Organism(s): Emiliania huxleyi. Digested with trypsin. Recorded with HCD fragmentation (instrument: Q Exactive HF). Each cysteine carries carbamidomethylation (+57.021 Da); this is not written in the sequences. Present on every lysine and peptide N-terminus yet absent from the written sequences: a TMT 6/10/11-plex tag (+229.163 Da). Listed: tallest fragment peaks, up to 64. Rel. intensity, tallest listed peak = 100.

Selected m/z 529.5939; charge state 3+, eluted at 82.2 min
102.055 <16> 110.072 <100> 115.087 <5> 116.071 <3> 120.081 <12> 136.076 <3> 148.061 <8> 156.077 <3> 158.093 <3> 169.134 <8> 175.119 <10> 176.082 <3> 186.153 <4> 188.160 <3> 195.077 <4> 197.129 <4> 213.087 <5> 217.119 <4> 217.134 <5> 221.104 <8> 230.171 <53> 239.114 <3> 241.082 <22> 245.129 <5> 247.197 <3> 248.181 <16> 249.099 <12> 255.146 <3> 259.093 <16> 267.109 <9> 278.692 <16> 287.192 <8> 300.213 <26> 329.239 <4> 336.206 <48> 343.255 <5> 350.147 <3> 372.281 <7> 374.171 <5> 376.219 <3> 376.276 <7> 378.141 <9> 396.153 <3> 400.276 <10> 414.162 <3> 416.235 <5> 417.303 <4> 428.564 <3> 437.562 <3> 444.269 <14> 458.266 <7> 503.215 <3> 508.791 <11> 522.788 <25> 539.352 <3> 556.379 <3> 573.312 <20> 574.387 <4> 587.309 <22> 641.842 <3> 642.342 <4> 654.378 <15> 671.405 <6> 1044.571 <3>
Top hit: GLRDPFEEHEE [near certain, 99%]
Chemical formula: C66[13C]4H104N17[15N]O24
Intensity explained: 65%
Cleavages seen: 8 of 10
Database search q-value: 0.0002
Source protein: Protein PsbN (psbN, Q4G3C3)
Organism: Emiliania huxleyi
Neutral mass: 1585.760 Da
Residues the ladder does not order: P5-F6, H9-E10
Matched peaks:
102.055 <16>(imm(E)) 110.072 <100>(imm(H)) 115.087 <5>(unassigned) 116.071 <3>(unassigned) 120.081 <12>(imm(F)) 136.076 <3>(unassigned) 148.061 <8>(y1+) 156.077 <3>(unassigned) 158.093 <3>(unassigned) 169.134 <8>(unassigned) 175.119 <10>(unassigned) 176.082 <3>(unassigned) 186.153 <4>(unassigned) 188.160 <3>(unassigned) 195.077 <4>(unassigned) 197.129 <4>(unassigned) 213.087 <5>(internal DP) 217.119 <4>(unassigned) 217.134 <5>(internal PF-CO) 221.104 <8>(unassigned) 230.171 <53>(intact tag) 239.114 <3>(internal EH-CO) 241.082 <22>(unassigned) 245.129 <5>(internal PF) 247.197 <3>(unassigned) 248.181 <16>(unassigned) 249.099 <12>(internal EH-H2O) 255.146 <3>(unassigned) 259.093 <16>(y2-H2O+) 267.109 <9>(internal EH) 278.692 <16>(b3++) 287.192 <8>(b1+) 300.213 <26>(unassigned) 329.239 <4>(unassigned) 336.206 <48>(b4++) 343.255 <5>(unassigned) 350.147 <3>(unassigned) 372.281 <7>(a2+) 374.171 <5>(internal PFE) 376.219 <3>(b5-NH3++) 376.276 <7>(unassigned) 378.141 <9>(unassigned) 396.153 <3>(y3-H2O+) 400.276 <10>(b2+) 414.162 <3>(y3+) 416.235 <5>(unassigned) 417.303 <4>(unassigned) 428.564 <3>(unassigned) 437.562 <3>(unassigned) 444.269 <14>(unassigned) 458.266 <7>(b6++) 503.215 <3>(internal PFEE) 508.791 <11>(unassigned) 522.788 <25>(b7++) 539.352 <3>(b3-NH3+) 556.379 <3>(b3+) 573.312 <20>(unassigned) 574.387 <4>(unassigned) 587.309 <22>(b8++) 641.842 <3>(unassigned) 642.342 <4>(unassigned) 654.378 <15>(b4-NH3+) 671.405 <6>(b4+) 1044.571 <3>(b7+)